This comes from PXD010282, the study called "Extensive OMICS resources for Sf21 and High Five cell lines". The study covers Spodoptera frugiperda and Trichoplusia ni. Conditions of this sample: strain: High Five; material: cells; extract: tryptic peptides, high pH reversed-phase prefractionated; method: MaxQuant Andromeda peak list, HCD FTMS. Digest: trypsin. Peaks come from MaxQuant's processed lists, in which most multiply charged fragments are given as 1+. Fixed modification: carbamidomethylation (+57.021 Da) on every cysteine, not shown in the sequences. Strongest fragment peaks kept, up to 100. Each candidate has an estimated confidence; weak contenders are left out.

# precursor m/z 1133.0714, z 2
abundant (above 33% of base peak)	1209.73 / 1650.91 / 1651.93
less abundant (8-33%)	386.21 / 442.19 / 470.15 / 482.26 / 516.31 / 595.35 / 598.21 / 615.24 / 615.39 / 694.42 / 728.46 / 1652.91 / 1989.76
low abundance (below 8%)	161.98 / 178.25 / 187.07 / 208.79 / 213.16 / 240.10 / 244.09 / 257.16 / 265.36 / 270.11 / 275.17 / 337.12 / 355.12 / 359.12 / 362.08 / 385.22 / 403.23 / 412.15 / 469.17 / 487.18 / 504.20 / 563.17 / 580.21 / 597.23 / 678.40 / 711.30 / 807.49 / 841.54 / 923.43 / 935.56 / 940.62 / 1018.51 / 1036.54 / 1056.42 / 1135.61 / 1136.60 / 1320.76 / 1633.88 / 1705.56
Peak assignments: {"b2": 187.07, "internal VI": 213.16, "b3": 244.09, "y2-H2O": 257.16, "internal PGD": 270.11, "y2": 275.17, "b4": 359.12, "y3-H2O": 385.22, "y3-NH3": 386.21, "y3": 403.23, "internal QPDT": 442.19, "b5-H2O": 469.17, "b5-NH3": 470.15, "internal PGDVI": 482.26, "b5": 487.18, "y4": 516.31, "internal PGDVII": 595.35, "b6-H2O": 597.23, "b6-NH3": 598.21, "b6": 615.24, "y5": 615.39, "y6": 728.46, "y7": 841.54, "y8": 940.62, "b10": 1056.42, "y11": 1209.73, "y12-NH3": 1320.76, "y15-NH3": 1633.88, "y15": 1650.91}
First choice: GEGDQQPDTQPGDVIIVLQQK
Confidence: 0.99
Lower-ranked matches: nothing close
Mods: none
Precursor mass error: -0.1 ppm
Intensity explained: 70%
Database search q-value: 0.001
Precursor neutral mass: 2264.128 Da
Residues the ladder does not order: G1-E2, P7-Q10, P11-D13, Q20-K21